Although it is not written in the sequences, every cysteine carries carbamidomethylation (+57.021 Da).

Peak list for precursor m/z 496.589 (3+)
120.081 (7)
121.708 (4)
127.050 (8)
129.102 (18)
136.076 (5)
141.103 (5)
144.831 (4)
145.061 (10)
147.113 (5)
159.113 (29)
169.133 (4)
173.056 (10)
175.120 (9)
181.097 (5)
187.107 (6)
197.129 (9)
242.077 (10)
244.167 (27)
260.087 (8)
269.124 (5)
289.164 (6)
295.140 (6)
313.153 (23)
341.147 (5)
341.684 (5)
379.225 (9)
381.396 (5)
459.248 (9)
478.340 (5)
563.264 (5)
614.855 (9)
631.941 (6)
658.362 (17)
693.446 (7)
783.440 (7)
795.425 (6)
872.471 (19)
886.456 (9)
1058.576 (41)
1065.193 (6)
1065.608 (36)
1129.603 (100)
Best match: GDSVASVDM(+15.99)RPLPK
Match confidence: 0.99
Molecular formula: C62H106N18O22S
Matched intensity: 68%
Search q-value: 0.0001
Observed mass: 1486.745 Da
Order not fixed by the main ion series: G1-D2, S6-V7, M9-L12
Assigned peaks:
| m/z | ion |
|---|---|
| 129.102 | y1-H2O |
| 145.061 | a2 |
| 147.113 | y1 |
| 159.113 | internal SV-CO |
| 173.056 | b2 |
| 187.107 | internal SV |
| 242.077 | b3-H2O |
| 244.167 | y2 |
| 260.087 | b3 |
| 341.147 | b4-H2O |
| 379.225 | y6++ |
| 658.362 | y12++ |
| 693.446 | y6-CH4SO |
| 872.471 | y7 |
| 1058.576 | y9 |
| 1065.608 | y10-CH4SO |
| 1129.603 | y10 |

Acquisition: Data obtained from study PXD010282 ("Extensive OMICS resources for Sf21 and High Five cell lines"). The study covers Spodoptera frugiperda and Trichoplusia ni. The sample: strain: High Five; material: cells; extract: tryptic peptides, high pH reversed-phase prefractionated; method: MaxQuant Andromeda peak list, HCD FTMS. Peptides were produced with trypsin as the protease. Note that fragments of known charge are reported as if singly charged.